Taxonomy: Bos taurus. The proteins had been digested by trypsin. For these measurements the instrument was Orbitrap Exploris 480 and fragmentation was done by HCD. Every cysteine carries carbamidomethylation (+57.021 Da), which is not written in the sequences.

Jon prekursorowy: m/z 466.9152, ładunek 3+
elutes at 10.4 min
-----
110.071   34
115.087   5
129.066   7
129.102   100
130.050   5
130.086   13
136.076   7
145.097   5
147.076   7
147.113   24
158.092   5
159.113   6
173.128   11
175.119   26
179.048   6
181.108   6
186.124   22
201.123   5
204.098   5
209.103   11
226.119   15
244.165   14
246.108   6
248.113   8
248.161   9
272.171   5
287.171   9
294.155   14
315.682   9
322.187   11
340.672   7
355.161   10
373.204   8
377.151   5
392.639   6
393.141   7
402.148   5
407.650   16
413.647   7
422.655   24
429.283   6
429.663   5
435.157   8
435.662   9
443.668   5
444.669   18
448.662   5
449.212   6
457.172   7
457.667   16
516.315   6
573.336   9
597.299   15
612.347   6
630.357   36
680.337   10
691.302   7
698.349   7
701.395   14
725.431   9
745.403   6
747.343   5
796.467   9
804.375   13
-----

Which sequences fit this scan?
1. KNPQETAGGSGKPK (confidence 99%)

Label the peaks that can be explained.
{"y1 +K": 147.113, "y2 +P": 244.165, "y4 +GK": 429.283, "y5 +S": 516.315, "y6 +G": 573.336, "y6++": 287.171, "y7 +G": 630.357, "y7++": 315.682, "y8 +A": 701.395, "b5": 597.299, "b6 +T": 698.349, "y1-H2O": 129.102, "y1-NH3": 130.086, "y7-H2O": 612.347, "b2-NH3": 226.119, "b3-H2O": 322.187, "b6-H2O": 680.337, "b6-H2O++": 340.672, "int PQE": 355.161}

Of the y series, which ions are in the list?
y1, y2, y4, y5, y6, y7 and y8.